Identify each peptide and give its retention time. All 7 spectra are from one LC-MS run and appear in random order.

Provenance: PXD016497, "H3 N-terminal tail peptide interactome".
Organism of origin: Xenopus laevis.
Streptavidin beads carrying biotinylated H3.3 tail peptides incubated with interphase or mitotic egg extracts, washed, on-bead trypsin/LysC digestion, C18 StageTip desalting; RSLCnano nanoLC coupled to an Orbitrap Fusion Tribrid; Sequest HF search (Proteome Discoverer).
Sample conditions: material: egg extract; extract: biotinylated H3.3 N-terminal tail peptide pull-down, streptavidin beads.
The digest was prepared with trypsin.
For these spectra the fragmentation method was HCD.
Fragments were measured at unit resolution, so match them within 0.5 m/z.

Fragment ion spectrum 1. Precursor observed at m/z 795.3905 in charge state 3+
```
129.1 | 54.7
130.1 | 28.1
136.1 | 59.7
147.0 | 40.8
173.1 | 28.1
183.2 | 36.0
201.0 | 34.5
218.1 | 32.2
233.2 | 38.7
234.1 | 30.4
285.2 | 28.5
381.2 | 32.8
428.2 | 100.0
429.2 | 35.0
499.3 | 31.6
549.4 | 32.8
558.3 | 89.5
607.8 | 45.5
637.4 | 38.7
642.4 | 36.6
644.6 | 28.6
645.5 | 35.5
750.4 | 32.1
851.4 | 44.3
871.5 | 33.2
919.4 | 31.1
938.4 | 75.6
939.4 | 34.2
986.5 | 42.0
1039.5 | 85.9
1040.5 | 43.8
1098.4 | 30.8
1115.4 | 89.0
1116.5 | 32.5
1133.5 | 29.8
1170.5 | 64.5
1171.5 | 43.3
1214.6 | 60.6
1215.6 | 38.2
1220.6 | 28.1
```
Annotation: y1 147.0, y2 234.1, y3 381.2, y5 637.4, y6 750.4, y7 851.4, y9 1039.5, y10 1170.5, b2 285.2, b5 642.4, b9 986.5, b10 1115.4, b10++ 558.3, b11 1214.6, b11++ 607.8, y1-H2O 129.1, b8 or y16++ 871.5, y8 or b17++ 938.4, y9 isotope 1040.5, b10 isotope 1116.5, y10 isotope 1171.5, b11 isotope 1215.6
First choice: QRFPLGGDDEVMTSTLQQFSK (confident, 99%)
RT: 73.8 min

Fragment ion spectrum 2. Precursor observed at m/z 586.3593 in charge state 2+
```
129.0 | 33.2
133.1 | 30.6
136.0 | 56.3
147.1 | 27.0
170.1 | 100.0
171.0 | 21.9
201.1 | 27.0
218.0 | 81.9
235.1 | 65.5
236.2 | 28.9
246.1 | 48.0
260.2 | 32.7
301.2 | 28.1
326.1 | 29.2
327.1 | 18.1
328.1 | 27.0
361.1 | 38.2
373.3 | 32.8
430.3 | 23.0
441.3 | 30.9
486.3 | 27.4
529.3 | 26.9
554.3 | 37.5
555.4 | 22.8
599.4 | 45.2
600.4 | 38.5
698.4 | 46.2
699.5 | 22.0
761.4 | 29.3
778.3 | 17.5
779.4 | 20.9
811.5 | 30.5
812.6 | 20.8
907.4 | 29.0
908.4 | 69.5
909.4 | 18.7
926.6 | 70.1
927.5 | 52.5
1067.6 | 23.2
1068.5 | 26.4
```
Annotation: y1 147.1, y2 260.2, y3 373.3, y4 486.3, y5 599.4, y6 698.4, y7 811.5, y8 926.6, y9++ 529.3, b2 246.1, b3 361.1, y1-H2O 129.0, a2 218.0, y6 isotope 699.5, y8 isotope 927.5
First choice: NMDLVLLIIK (confident, 99%)
RT: 100.5 min

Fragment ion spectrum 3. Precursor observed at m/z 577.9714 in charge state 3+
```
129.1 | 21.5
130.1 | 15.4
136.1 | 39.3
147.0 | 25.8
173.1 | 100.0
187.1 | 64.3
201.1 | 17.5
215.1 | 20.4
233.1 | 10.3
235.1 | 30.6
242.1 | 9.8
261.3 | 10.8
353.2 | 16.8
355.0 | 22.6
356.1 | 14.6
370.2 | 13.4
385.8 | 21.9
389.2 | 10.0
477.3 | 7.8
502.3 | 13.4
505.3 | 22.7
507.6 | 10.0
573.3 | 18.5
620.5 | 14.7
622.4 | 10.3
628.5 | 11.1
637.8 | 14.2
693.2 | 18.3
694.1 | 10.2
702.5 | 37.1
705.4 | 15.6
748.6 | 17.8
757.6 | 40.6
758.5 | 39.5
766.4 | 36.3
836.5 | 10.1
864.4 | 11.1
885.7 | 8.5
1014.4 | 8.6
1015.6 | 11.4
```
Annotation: y1 147.0, y3++ 187.1, y6++ 385.8, y7 885.7, y8 1014.4, y9++ 573.3, y10++ 637.8, y11++ 702.5, y12++ 766.4, b2 201.1, y1-H2O 129.1, y2-H2O 242.1, y12-H2O++ 757.6, a2 173.1
First choice: SLQEEMEDLRQILK (confident, 99%)
RT: 79.0 min

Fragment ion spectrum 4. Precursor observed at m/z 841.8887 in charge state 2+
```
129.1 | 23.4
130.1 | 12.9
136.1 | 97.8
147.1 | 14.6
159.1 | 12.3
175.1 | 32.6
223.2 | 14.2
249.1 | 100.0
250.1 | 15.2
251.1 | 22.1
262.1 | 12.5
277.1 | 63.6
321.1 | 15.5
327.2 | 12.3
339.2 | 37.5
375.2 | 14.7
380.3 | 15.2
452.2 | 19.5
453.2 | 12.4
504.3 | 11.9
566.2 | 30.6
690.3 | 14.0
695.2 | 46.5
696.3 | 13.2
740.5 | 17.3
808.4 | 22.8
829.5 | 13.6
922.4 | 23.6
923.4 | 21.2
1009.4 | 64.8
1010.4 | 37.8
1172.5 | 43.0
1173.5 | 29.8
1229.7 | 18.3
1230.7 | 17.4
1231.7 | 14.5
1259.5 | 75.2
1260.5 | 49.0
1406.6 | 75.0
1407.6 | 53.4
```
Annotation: y1 175.1, y4 566.2, y5 695.2, y6 808.4, y7 922.4, y8 1009.4, y9 1172.5, y10 1259.5, y11 1406.6, b2 277.1, a2 249.1, immonium Y 136.1, y5 isotope 696.3, y8 isotope 1010.4, y9 isotope 1173.5, y10 isotope 1260.5, y11 isotope 1407.6
First choice: YLFSYSNIEFEDR (confident, 99%)
RT: 76.4 min

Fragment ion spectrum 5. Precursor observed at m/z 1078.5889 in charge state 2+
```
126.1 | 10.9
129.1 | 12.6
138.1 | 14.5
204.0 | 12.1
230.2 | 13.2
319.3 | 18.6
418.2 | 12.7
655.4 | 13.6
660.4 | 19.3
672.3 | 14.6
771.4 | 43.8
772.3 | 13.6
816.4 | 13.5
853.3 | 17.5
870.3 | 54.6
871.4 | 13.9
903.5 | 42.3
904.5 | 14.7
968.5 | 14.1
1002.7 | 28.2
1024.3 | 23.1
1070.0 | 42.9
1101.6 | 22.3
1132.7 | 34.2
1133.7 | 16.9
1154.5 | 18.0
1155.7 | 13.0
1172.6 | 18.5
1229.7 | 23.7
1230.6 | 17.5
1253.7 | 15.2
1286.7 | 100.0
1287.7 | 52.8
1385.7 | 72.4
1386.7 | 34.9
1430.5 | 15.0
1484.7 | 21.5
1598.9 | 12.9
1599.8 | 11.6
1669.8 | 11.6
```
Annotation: y3 319.3, y4 418.2, y6 660.4, y8 816.4, y9 903.5, y10 1002.7, y11 1101.6, y12 1172.6, y13 1229.7, y14 1286.7, y15 1385.7, y16 1484.7, y17 1598.9, y18 1669.8, b2 230.2, b6 672.3, b7 771.4, b8 870.3, b12 1154.5, b13 1253.7, y1-H2O 129.1, b6-NH3 655.4, b8-NH3 853.3, prec-H2O++ 1070.0, b7 isotope 772.3, b8 isotope 871.4, y9 isotope 904.5, b12 isotope 1155.7, y13 isotope 1230.6, y14 isotope 1287.7, y15 isotope 1386.7, y17 isotope 1599.8
First choice: TKEQANVVGGAVVSGVNQVATK (confident, 99%)
RT: 38.1 min

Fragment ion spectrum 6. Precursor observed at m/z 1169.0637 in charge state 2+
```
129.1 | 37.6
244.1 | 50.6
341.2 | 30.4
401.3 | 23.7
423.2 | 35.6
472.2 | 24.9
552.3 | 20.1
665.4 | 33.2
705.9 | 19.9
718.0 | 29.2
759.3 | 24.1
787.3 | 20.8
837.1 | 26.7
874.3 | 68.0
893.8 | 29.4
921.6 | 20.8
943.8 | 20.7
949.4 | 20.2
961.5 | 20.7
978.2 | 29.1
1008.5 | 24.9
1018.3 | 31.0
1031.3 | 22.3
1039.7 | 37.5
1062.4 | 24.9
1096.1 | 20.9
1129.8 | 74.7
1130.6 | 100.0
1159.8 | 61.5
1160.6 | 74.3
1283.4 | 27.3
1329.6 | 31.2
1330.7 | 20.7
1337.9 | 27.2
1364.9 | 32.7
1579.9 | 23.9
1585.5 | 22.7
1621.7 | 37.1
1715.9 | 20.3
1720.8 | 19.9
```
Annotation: y3 423.2, y4 552.3, y5 665.4, y8 1008.5, y11 1364.9, y14 1715.9, b7 759.3, b8 874.3, b12 1329.6, b15++ 837.1, b18++ 1039.7, b19++ 1096.1, y1-H2O 129.1, b13-H2O++ 705.9, y15++ or b16++ 893.8, prec-H2O++ 1159.8, b12 isotope 1330.7
First choice: YSGNEAHDVEKVVEDIEYLK (confident, 99%)
RT: 69.3 min

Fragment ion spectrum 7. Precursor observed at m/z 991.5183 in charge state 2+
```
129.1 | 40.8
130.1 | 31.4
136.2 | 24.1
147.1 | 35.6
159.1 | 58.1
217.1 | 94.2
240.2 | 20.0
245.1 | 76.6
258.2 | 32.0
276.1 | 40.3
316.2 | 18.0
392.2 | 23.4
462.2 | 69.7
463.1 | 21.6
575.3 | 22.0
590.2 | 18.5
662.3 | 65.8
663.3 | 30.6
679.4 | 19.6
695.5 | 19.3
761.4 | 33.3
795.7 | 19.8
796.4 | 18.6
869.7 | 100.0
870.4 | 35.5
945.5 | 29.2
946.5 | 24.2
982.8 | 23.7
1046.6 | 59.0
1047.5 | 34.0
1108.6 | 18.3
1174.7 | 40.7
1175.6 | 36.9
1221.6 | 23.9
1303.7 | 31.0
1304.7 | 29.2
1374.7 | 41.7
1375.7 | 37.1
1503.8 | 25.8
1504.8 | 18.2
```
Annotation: y1 147.1, y2 276.1, y3 462.2, y4 575.3, y5 662.3, y6 761.4, y8 945.5, y9 1046.6, y10 1174.7, y11 1303.7, y12 1374.7, y13 1503.8, y14++ 796.4, y15++ 869.7, b2 245.1, b3 392.2, b6 679.4, b10 1108.6, b11 1221.6, y1-H2O 129.1, y2-H2O 258.2, b5-H2O 590.2, b13-H2O++ 695.5, a2 217.1, prec-H2O++ 982.8, immonium W 159.1, y3 isotope 463.1, y5 isotope 663.3, y9 isotope 1047.5, y10 isotope 1175.6, y11 isotope 1304.7, y12 isotope 1375.7, y13 isotope 1504.8
First choice: MIFSEAEKTAIVSLWEK (confident, 99%)
RT: 80.5 min